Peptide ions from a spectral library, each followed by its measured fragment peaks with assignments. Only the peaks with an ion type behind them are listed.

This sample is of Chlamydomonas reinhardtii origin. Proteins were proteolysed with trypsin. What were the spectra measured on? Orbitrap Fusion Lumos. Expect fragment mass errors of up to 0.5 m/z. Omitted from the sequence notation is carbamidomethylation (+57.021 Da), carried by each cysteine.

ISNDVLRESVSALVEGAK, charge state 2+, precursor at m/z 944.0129
201.1: 27 b2
218.2: 35 y2
275.2: 100 y3
386.2: 41 y4-H2O
402.3: 24 a4
404.3: 64 y4
405.3: 23 y4 13C
430.2: 23 b4
503.3: 31 y5
616.3: 20 y6
774.5: 18 y8
1113.7: 16 b10
1200.6: 17 b11
1271.7: 65 b12
1272.7: 46 b12 13C
1384.9: 59 b13
1385.8: 55 b13 13C
1483.9: 25 b14
1613.0: 19 b15
Confidence: 0.99

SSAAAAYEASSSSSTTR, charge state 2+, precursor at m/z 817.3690
136.0: 31 immonium Y
175.1: 22 b2 or y1
228.1: 47 b3-H2O
246.1: 28 b3
276.1: 11 y2
299.2: 22 b4-H2O
317.2: 17 b4
388.3: 18 b5
459.1: 11 b6
725.4: 26 y7
812.4: 48 y8
883.3: 57 y9
1012.4: 51 y10
1175.6: 100 y11
1176.6: 38 y11 13C
1246.5: 47 y12
1317.5: 12 y13
Confidence: 0.99

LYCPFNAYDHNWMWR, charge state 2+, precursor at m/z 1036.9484
175.1: 21 y1
249.2: 45 a2
277.2: 25 b2
344.3: 7 y2-NH3
361.2: 18 y2
437.2: 14 b3
492.2: 12 y3
678.3: 21 y4
679.4: 6 y4 13C
696.8: 6 y10^2
770.3: 8 y11^2
775.4: 8 y5-NH3
792.4: 19 y5
793.4: 11 y5 13C
818.9: 10 y12^2
912.4: 16 y6-NH3
929.5: 100 y6
930.5: 58 y6 13C
1027.4: 6 y7-NH3
1044.5: 33 y7
1045.5: 11 y7 13C
1207.6: 36 y8
1208.6: 19 y8 13C
1278.7: 28 y9
1279.7: 19 y9 13C
1375.6: 6 y10-NH3
1392.7: 18 y10
1393.7: 16 y10 13C
1539.7: 8 y11
1619.8: 9 y12-NH3
1620.8: 6 y12-NH3 13C
1636.8: 32 y12
1637.7: 29 y12 13C
Confidence: 0.99

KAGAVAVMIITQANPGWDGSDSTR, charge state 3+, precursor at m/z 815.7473
159.1: 8 immonium W
363.2: 23 y3
498.4: 9 b6
528.3: 12 b11^2
539.3: 34 y10^2
597.4: 14 b7
622.3: 53 y6
623.4: 8 y6 13C
628.3: 10 b13^2
728.4: 43 b8
729.5: 15 b8 13C
737.3: 22 y7
810.0: 9 parent-H2O^3
841.5: 57 b9
842.5: 21 b9 13C
923.4: 24 y8
954.6: 13 b10
980.4: 15 y9
1077.5: 100 y10
1078.5: 52 y10 13C
1173.6: 8 y11-H2O
1191.5: 27 y11
1192.5: 8 y11 13C
1262.5: 11 y12
1263.6: 8 y12 13C
Confidence: 0.99

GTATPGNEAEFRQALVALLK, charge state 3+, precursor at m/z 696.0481
159.1: 28 b2
212.2: 100 b3-H2O
230.2: 13 b3
242.2: 27 y2-H2O
260.2: 51 y2
303.2: 17 a4
313.2: 18 b4-H2O
331.2: 21 b4
373.3: 15 y3
444.3: 35 y4
543.4: 19 y5
579.9: 20 y10^2
586.4: 37 y16^3
607.3: 41 b12-H2O^2
680.3: 17 b13^2 or y12^2
801.4: 13 y14^2
830.4: 31 y15^2
878.5: 57 y16^2
1213.7: 13 b12-H2O
Confidence: 0.99